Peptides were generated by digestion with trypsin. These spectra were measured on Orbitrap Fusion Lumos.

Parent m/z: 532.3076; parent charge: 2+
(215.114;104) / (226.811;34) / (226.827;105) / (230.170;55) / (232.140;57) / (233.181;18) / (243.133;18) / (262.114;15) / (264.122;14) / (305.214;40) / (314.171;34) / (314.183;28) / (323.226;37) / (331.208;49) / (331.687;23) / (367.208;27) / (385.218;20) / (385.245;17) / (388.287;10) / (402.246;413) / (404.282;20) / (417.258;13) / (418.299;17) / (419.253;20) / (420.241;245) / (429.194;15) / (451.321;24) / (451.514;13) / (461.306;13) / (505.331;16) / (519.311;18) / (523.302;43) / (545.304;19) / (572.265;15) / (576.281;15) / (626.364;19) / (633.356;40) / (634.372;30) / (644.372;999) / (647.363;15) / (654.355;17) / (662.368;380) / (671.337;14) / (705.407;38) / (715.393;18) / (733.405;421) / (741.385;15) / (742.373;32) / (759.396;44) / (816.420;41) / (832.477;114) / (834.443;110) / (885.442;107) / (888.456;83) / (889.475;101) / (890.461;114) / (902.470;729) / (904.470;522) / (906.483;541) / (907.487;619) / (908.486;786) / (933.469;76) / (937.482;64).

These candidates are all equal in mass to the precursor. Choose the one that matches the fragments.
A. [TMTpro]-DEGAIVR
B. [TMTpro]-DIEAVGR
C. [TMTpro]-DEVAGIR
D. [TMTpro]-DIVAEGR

B, that is, [TMTpro]-DIEAVGR. Matches (b and y ions) = 2 for A, 8 for B, 2 for C and 4 for D.

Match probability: 0.85
Peak labels: {"215.114": "y2-NH3", "232.140": "y2", "305.214": "cleaved tag", "314.171": "internal-IEA", "314.183": "y3-NH3", "331.208": "y3", "385.218": "y4-NH3", "402.246": "y4", "420.241": "b1", "505.331": "a2", "523.302": "p-H2O^2", "626.364": "y6-H2O", "634.372": "a3", "644.372": "y6", "662.368": "b3", "705.407": "a4", "715.393": "b4-H2O", "733.405": "b4", "832.477": "b5"}